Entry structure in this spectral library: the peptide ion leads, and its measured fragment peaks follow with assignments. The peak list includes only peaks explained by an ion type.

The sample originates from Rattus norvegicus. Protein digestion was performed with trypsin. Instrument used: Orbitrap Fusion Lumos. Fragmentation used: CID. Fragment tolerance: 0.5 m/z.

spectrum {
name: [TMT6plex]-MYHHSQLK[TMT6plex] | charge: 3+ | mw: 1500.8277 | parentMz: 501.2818
376.29 ... 12 y1
377.49 ... 2 y1 M+1
399.68 ... 10 b4++
421.39 ... 16 y5++
443.28 ... 17 b5++
489.45 ... 17 y2
490.38 ... 2 y2 M+1
495.34 ... 100 precursor-H2O+++
563.85 ... 5 b7++
617.38 ... 9 y3
618.40 ... 3 y3 M+1
661.35 ... 22 b3
662.26 ... 4 b3 M+1
704.42 ... 14 y4
705.39 ... 4 y4 M+1
798.32 ... 2 b4
}
Estimated confidence: very strong, 99%

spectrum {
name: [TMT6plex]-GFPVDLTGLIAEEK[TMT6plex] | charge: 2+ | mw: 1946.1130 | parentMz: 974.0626
376.29 ... 14 y1
406.34 ... 14 a2
434.27 ... 27 b2
505.30 ... 14 y2
630.41 ... 10 b4
634.41 ... 9 y3
705.41 ... 32 y4
745.40 ... 100 b5
818.48 ... 25 y5
858.47 ... 13 b6
959.60 ... 13 b7
965.16 ... 24 precursor-H2O++
988.63 ... 21 y7
1089.69 ... 19 y8
1129.70 ... 27 b9
1202.75 ... 96 y9
1203.66 ... 12 y9 M+1
1242.81 ... 29 b10
1313.82 ... 8 b11
1317.85 ... 18 y10
1442.82 ... 14 b12
1513.95 ... 59 y12
1571.90 ... 16 b13
1661.05 ... 9 y13
}
Estimated confidence: very strong, 99%

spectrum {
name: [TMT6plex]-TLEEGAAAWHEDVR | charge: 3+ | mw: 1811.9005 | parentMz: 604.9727
274.19 ... 22 y2
518.20 ... 3 y4
638.27 ... 3 y5-NH3
648.50 ... 3 b10++
655.16 ... 9 y5
759.41 ... 3 b5
770.48 ... 100 b12++
820.10 ... 3 b13++
830.38 ... 3 b6
841.45 ... 4 y6
912.41 ... 2 y7
972.52 ... 6 b8
1158.62 ... 2 b9
}
Estimated confidence: very strong, 99%

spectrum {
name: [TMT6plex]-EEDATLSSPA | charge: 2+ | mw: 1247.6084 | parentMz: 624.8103
187.16 ... 18 y2
274.15 ... 6 y3
361.18 ... 4 y4
474.23 ... 2 y5
603.44 ... 3 b3
615.86 ... 25 precursor-H2O++
674.30 ... 3 b4
775.33 ... 3 b5
888.42 ... 15 b6
975.50 ... 18 b7
1044.52 ... 6 b8-H2O
1062.53 ... 100 b8
1063.54 ... 6 b8 M+1
}
Estimated confidence: very strong, 99%